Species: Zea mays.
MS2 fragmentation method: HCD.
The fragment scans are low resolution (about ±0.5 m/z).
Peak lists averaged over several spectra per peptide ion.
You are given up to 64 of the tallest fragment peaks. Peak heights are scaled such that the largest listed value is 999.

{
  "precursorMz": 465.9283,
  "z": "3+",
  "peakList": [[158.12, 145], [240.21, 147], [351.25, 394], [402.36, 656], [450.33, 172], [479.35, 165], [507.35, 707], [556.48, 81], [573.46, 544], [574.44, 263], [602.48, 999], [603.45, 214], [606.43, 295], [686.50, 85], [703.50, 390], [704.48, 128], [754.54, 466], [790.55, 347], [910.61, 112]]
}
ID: VHNVGVSTSLNLR
How sure: near certain
PTMs: none; Formula: C59H102N20O19; Monoisotopic mass: 1394.7630 Da; Intensity explained: 74%; Bond coverage: 7 of 12
Ions assigned: 402.36 y3 | 602.48 y5 | 703.50 y6 | 790.55 y7 | 351.25 b3 | 450.33 b4 | 507.35 b5 | 606.43 b6 | 158.12 y1-NH3 | 686.50 y6-NH3 | 479.35 a5 | 603.45 y5+i | 704.48 y6+i